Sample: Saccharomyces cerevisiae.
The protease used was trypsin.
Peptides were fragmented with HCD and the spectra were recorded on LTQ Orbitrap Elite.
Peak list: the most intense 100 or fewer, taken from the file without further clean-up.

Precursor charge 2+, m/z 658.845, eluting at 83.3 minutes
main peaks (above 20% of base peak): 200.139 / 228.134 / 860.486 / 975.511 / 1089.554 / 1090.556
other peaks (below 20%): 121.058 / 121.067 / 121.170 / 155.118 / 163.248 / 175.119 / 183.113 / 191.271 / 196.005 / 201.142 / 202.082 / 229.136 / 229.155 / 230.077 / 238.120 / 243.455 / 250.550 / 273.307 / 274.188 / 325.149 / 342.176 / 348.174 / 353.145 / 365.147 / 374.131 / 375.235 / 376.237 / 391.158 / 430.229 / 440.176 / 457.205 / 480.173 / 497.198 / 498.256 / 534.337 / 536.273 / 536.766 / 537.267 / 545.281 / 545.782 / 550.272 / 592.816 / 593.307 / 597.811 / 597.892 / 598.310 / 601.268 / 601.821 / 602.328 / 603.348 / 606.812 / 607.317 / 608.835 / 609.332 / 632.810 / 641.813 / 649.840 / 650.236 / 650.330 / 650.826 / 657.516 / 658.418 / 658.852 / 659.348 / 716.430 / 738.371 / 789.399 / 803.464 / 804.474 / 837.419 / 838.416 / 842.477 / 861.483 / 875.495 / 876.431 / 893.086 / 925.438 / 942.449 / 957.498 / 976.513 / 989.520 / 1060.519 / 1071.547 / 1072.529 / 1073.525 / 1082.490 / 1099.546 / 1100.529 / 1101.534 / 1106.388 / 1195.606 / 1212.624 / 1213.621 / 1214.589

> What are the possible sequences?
{"NINDGSLK(+100.02)TVR": "firm"}

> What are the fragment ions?
175.119: y1
200.139: a2
201.142: a2 13C
202.082: internal ND-CO
228.134: b2
229.136: b2 13C
230.077: internal ND
274.188: y2
325.149: b3-NH3
342.176: b3
374.131: internal NDGS
375.235: y3
376.237: y3 13C
440.176: b4-NH3
457.205: b4
497.198: b5-NH3
536.273: y9-H2O^2
536.766: y9-NH3^2
545.281: y9^2
545.782: y9^2 13C
592.816: y10-H2O^2
593.307: y10-NH3^2
601.821: y10^2
602.328: y10^2 13C
603.348: y4
649.840: precursor-H2O^2
650.330: precursor-NH3^2
650.826: precursor-NH3^2 13C
716.430: y5
803.464: y6
804.474: y6 13C
842.477: y7-H2O
860.486: y7
861.483: y7 13C
942.449: b8
957.498: y8-H2O
975.511: y8
976.513: y8 13C
1071.547: y9-H2O
1072.529: y9-NH3
1073.525: y9-NH3 13C
1089.554: y9
1090.556: y9 13C

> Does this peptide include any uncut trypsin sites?
None present.